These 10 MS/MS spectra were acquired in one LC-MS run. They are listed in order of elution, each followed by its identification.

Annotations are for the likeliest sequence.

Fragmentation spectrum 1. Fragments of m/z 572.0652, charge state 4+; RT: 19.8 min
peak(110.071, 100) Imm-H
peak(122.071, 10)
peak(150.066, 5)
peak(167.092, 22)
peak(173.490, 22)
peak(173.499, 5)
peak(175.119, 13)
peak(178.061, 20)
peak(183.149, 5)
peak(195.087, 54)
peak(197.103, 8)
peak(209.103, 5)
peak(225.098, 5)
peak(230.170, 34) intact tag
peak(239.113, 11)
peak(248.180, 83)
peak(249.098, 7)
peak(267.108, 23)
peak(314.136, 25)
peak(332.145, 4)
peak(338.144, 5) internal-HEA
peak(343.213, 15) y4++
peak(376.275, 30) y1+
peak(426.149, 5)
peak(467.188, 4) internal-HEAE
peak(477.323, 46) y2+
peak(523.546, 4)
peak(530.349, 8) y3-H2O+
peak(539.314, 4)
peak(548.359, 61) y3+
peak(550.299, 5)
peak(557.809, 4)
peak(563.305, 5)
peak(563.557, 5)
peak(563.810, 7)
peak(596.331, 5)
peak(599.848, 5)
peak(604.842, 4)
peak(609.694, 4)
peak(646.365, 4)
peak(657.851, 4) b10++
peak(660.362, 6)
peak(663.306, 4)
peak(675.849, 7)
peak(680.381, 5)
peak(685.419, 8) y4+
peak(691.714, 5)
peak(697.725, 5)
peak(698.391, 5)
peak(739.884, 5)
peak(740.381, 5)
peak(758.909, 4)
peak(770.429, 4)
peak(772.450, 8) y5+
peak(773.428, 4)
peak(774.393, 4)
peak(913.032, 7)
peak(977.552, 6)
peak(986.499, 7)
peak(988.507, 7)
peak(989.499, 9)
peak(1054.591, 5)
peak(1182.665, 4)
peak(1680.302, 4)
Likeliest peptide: (tmt)-GHHEAELTPLAQSHATK(tmt) 90%
PTMs: a TMT 6/10/11-plex tag on the N-terminus and a TMT 6/10/11-plex tag on K17
Chemical formula: C94[13C]8H163N27[15N]2O30
Neutral mass: 2284.232 Da
Order not fixed by the main ion series: G1-L10, A11-Q12

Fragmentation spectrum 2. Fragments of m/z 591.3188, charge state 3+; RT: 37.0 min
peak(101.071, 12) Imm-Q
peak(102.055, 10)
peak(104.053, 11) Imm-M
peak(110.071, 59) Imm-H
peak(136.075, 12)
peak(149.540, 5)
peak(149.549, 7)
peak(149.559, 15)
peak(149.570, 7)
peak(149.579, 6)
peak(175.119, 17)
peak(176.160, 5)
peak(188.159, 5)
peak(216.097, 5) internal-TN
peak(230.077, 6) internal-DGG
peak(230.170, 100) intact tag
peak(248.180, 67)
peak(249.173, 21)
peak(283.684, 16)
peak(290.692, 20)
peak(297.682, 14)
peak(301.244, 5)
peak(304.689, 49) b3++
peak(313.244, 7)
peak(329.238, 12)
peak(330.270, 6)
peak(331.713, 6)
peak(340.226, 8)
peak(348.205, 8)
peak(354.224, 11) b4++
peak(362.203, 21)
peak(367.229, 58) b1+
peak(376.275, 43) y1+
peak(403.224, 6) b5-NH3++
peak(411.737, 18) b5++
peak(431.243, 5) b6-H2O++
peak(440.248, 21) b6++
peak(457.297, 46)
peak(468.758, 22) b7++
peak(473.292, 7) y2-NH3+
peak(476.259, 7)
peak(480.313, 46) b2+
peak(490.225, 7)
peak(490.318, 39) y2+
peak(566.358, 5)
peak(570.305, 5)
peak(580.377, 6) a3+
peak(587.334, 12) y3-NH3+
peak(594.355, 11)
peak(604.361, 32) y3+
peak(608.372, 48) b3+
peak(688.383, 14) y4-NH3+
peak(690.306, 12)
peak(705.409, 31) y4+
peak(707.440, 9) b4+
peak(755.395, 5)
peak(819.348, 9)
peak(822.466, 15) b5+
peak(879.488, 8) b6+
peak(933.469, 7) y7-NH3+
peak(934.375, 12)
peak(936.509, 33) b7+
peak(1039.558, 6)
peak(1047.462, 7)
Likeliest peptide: (tmt)-HLQVDGGMTNNK(tmt) 90%
PTMs: a TMT 6/10/11-plex tag on the N-terminus and a TMT 6/10/11-plex tag on K12
Chemical formula: C69[13C]8H128N20[15N]2O23S
Neutral mass: 1770.935 Da
Order not fixed by the main ion series: none

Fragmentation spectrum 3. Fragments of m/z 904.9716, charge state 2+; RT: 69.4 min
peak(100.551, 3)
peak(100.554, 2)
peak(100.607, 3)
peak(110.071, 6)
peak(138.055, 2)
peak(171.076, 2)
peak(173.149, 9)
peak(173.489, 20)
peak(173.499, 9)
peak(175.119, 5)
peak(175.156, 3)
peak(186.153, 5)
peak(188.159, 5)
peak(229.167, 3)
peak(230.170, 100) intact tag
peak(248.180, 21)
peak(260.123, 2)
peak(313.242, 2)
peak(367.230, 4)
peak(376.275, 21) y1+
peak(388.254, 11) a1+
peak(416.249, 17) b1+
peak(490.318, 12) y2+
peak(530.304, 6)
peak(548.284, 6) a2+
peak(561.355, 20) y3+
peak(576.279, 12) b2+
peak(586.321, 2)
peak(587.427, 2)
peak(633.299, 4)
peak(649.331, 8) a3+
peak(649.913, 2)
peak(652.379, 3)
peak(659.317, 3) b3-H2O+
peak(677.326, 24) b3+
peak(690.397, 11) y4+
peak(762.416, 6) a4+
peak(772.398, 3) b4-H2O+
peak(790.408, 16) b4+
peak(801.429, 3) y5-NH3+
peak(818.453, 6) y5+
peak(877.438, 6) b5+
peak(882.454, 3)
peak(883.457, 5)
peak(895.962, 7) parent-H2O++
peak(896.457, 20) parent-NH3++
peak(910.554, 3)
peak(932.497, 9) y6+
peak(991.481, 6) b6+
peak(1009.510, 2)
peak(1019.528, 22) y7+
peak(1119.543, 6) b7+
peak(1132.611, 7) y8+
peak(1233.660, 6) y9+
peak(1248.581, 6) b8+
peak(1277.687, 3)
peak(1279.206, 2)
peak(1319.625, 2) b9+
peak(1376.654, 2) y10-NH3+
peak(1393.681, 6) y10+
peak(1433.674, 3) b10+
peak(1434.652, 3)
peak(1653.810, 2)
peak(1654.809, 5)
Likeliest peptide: (tmt)-WC(cam)TISNQEANK(tmt) 99%
PTMs: a TMT 6/10/11-plex tag on the N-terminus, carbamidomethylation on C2 and a TMT 6/10/11-plex tag on K11
Chemical formula: C72[13C]8H127N19[15N]2O24S
Neutral mass: 1807.929 Da
Order not fixed by the main ion series: none

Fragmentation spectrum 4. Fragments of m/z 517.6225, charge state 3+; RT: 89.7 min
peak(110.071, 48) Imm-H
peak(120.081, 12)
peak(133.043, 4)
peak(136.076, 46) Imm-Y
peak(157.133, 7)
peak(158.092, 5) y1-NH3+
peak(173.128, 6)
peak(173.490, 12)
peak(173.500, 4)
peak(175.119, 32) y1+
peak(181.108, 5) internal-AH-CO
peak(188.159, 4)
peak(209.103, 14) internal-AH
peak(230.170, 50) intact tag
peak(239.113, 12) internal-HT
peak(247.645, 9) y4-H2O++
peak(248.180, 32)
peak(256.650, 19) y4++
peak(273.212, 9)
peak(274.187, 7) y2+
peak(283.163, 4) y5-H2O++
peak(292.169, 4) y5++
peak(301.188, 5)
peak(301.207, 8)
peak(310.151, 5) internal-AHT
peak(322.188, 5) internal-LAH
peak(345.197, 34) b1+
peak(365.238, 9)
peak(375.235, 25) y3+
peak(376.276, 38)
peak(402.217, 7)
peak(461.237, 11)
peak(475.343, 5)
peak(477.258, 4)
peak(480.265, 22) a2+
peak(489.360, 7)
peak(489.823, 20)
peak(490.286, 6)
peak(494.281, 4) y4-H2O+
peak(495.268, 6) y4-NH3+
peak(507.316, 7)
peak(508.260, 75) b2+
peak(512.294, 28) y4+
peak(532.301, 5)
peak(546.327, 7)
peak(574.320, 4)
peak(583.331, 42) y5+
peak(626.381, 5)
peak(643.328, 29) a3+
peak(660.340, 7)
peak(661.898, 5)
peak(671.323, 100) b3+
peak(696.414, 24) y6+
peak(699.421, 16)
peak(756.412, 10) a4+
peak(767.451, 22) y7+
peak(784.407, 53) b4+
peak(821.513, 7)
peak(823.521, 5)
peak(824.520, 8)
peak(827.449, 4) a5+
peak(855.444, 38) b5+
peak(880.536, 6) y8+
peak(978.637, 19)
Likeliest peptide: (tmt)-DYYLALAHTVR 99%
PTMs: a TMT 6/10/11-plex tag on the N-terminus
Chemical formula: C69[13C]4H112N17[15N]O19
Neutral mass: 1549.846 Da
Order not fixed by the main ion series: none

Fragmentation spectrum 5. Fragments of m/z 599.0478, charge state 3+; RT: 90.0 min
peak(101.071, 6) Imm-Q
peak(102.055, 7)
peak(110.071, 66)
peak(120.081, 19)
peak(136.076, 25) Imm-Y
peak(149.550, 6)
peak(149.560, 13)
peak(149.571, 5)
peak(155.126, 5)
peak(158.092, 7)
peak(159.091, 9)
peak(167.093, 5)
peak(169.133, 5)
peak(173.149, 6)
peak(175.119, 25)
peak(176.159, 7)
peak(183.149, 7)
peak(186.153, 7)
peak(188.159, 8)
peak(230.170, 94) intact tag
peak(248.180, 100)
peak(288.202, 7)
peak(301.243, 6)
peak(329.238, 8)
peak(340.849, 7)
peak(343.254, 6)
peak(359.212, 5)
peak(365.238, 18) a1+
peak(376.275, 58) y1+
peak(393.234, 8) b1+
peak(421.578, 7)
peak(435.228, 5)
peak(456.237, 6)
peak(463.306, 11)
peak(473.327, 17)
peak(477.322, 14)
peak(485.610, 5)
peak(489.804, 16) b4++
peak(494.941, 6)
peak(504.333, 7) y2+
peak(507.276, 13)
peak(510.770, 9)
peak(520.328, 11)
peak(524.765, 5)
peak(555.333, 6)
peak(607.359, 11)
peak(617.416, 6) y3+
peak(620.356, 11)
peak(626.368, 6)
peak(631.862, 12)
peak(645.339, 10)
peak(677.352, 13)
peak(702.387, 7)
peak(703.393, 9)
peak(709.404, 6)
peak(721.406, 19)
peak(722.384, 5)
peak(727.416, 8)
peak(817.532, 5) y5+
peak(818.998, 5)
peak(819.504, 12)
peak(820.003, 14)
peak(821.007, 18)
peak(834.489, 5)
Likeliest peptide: (tmt)-YLK(tmt)DVTLQK(tmt) 99%
PTMs: a TMT 6/10/11-plex tag on the N-terminus, a TMT 6/10/11-plex tag on K3 and a TMT 6/10/11-plex tag on K9
Chemical formula: C75[13C]12H146N15[15N]3O21
Neutral mass: 1794.122 Da
Order not fixed by the main ion series: L2-D4, V5-T6

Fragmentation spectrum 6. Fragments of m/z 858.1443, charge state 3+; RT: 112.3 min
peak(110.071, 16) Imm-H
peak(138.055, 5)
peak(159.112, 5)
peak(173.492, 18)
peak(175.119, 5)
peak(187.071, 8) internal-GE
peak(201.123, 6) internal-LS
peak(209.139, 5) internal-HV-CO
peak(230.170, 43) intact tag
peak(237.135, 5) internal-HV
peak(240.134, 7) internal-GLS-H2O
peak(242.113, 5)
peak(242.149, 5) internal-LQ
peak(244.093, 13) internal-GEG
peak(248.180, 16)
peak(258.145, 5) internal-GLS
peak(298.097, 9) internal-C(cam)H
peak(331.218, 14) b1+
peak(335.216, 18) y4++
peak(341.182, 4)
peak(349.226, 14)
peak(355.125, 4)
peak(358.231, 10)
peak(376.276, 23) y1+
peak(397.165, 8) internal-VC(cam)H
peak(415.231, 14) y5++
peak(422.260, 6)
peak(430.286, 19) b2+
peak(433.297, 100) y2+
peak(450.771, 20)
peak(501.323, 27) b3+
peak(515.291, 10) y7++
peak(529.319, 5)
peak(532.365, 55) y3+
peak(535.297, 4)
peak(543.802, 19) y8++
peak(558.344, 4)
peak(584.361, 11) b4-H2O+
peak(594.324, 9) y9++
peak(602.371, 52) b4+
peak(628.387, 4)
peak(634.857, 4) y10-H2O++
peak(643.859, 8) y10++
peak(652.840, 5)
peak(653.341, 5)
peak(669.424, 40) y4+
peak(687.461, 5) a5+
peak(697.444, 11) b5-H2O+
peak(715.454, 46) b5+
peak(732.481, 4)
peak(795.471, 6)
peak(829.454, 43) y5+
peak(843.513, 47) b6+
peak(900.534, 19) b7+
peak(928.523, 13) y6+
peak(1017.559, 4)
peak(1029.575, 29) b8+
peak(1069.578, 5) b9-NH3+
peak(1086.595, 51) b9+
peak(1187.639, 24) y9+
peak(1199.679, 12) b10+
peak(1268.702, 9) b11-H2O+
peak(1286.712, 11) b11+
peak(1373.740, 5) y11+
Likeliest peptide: (tmt)-TVATLQGEGLSVTGTVC(cam)HVGK(tmt) 99%
PTMs: a TMT 6/10/11-plex tag on the N-terminus, carbamidomethylation on C17 and a TMT 6/10/11-plex tag on K21
Chemical formula: C105[13C]8H192N28[15N]2O35S
Neutral mass: 2571.411 Da
Order not fixed by the main ion series: none

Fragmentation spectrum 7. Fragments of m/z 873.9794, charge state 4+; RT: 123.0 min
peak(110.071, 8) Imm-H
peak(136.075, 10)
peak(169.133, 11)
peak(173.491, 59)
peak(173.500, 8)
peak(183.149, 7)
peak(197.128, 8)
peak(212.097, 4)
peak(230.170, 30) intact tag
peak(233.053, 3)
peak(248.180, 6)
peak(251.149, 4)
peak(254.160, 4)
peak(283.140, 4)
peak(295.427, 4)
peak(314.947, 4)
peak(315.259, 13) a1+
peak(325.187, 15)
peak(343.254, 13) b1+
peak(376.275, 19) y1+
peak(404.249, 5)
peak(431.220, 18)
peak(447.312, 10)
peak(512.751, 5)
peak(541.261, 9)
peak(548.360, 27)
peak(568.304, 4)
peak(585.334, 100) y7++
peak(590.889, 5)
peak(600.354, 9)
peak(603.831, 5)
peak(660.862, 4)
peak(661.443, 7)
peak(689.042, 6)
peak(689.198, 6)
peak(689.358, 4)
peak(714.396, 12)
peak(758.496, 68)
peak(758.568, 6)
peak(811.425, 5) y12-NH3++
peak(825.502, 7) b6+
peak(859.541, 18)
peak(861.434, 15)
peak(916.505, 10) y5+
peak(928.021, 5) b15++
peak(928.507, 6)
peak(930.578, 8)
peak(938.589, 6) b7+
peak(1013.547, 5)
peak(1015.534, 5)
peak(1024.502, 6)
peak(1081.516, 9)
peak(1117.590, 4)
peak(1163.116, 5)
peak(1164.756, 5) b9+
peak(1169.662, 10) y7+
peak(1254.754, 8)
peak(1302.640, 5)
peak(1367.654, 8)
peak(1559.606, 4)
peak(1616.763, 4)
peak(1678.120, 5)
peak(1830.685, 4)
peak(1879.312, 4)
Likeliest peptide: (tmt)-IPAQSVILLHAC(cam)AHNPTGVDPRPEQWK(tmt) 90%
PTMs: a TMT 6/10/11-plex tag on the N-terminus, carbamidomethylation on C12 and a TMT 6/10/11-plex tag on K27
Chemical formula: C151[13C]8H252N42[15N]2O42S
Neutral mass: 3491.888 Da
Order not fixed by the main ion series: P2-V6, H10-N15, P16-D20, P21-R22, P23-W26
Likely also present: (tmt)-VAAENM(ox)YGVGEPVQATPITAK(tmt)/3 at m/z 874.14, with 447.312 y2+, 548.360 y3+, 600.354 b4+, 661.443 y4+, 714.396 b5+, 758.496 y5+, 859.541 y6+, 861.434 b6+, 930.578 y7+, 1024.502 b7+, 1081.516 b8+, 1254.754 y10+

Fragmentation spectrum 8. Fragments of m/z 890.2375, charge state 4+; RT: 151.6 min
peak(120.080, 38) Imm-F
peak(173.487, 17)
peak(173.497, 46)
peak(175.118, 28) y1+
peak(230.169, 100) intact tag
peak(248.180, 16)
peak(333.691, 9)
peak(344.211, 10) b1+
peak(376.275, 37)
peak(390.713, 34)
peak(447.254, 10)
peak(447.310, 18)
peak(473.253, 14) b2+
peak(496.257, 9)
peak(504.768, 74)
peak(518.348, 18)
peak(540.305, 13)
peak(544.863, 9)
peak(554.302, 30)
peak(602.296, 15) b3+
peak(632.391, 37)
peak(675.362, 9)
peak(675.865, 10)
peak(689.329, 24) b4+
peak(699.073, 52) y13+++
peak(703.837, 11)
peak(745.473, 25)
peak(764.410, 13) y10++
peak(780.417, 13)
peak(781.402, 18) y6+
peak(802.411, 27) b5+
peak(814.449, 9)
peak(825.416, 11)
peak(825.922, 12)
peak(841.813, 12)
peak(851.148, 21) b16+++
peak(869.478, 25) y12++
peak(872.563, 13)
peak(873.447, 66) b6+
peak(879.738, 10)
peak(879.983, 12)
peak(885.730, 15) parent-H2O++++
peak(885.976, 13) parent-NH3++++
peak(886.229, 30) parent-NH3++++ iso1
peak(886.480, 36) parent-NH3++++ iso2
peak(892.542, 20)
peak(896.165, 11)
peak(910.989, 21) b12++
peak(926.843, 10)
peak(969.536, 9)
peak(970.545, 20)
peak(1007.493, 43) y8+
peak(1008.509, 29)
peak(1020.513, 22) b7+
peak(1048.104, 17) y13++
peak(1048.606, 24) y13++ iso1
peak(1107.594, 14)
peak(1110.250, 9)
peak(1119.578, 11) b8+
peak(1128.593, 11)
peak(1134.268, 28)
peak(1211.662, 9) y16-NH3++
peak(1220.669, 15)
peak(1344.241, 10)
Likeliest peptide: (tmt)-NEESLAFVQTDK(tmt)PIYK(tmt)PEQTVMFR 99%
PTMs: a TMT 6/10/11-plex tag on the N-terminus, a TMT 6/10/11-plex tag on K12 and a TMT 6/10/11-plex tag on K16
Chemical formula: C153[13C]12H260N35[15N]3O46S
Neutral mass: 3556.921 Da
Order not fixed by the main ion series: Q9-D11, P13-I14, Y15-K16, P17-E18, Q19-F23
Likely also present: (tmt)-LGEHNIDVLEGNEQFINAAK(tmt)/3 at m/z 890.48, with 376.275 y1+, 447.310 y2+, 518.348 y3+, 632.391 y4+, 745.473 y5+, 780.417 b5+, 892.542 y6+, 1107.594 b8+

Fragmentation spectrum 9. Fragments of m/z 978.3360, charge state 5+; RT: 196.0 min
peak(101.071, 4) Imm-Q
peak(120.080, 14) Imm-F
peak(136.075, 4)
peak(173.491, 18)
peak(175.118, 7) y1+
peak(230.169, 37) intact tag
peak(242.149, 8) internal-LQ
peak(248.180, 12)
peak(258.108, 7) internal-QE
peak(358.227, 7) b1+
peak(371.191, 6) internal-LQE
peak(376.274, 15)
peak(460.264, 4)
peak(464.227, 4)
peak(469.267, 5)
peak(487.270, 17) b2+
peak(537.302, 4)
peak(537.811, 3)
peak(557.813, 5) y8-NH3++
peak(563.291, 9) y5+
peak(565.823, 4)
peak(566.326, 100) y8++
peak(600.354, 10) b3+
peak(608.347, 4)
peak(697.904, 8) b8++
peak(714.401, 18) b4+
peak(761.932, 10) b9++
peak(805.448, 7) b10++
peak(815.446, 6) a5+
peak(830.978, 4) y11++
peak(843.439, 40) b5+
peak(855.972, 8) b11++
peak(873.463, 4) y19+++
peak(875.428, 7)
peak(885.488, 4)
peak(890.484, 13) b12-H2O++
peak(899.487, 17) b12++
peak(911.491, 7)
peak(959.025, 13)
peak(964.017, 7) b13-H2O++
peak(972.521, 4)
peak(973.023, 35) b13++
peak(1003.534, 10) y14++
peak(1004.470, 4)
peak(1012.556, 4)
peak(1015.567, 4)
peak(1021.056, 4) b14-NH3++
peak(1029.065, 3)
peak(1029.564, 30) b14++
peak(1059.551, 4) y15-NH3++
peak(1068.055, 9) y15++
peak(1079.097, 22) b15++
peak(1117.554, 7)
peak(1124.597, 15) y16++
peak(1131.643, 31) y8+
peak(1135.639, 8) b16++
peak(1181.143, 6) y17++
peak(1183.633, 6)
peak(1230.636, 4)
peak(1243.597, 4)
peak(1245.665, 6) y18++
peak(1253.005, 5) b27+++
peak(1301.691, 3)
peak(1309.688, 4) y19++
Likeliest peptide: (tmt)-QELNEPPK(tmt)QSTSFLVLQEILESEEK(tmt)GDPNK(tmt)PSGFR 99%
PTMs: a TMT 6/10/11-plex tag on the N-terminus, a TMT 6/10/11-plex tag on K8, a TMT 6/10/11-plex tag on K25 and a TMT 6/10/11-plex tag on K30
Chemical formula: C206[13C]16H356N50[15N]4O68
Neutral mass: 4886.644 Da
Order not fixed by the main ion series: P6-K8, S22-E24, K25-D27, P28-K30, P31-F34

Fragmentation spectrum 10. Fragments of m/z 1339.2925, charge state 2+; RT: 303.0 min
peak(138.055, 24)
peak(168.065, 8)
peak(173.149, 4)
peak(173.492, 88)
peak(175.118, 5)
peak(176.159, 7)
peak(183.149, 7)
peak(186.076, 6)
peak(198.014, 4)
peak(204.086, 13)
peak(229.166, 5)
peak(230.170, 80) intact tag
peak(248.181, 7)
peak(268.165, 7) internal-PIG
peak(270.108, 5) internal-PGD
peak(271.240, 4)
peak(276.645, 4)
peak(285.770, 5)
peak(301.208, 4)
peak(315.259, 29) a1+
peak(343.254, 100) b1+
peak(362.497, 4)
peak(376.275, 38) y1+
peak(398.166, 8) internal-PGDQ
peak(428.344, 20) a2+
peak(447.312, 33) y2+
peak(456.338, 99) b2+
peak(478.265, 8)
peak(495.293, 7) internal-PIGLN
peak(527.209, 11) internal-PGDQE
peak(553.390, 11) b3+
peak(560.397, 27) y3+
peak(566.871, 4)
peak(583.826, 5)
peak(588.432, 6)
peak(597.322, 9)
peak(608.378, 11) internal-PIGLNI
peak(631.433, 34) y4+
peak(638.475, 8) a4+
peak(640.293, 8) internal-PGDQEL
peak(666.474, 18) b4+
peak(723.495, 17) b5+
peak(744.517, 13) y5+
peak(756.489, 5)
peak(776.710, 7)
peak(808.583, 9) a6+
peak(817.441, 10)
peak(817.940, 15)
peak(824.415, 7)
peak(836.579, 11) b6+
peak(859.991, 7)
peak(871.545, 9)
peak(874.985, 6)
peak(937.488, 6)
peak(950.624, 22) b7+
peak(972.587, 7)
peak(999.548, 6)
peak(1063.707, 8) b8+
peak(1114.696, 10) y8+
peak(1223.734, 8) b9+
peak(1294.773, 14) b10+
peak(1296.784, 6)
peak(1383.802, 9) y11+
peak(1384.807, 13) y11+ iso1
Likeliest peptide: (tmt)-LLPIGLNIC(cam)APGDQELIALAK(tmt) 99%
PTMs: a TMT 6/10/11-plex tag on the N-terminus, carbamidomethylation on C9 and a TMT 6/10/11-plex tag on K21
Chemical formula: C116[13C]8H211N27[15N]2O33S
Neutral mass: 2676.570 Da
Order not fixed by the main ion series: P11-D13, Q14-L16

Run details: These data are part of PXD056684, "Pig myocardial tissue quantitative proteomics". The sample under study is from Sus scrofa domesticus. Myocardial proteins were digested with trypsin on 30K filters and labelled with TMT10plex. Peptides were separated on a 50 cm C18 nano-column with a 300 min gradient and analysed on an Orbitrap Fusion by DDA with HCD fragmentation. The sample: strain: Large White; material: myocardial tissue. Proteins were subjected to digestion with trypsin. Run on Orbitrap Fusion, fragmented with HCD.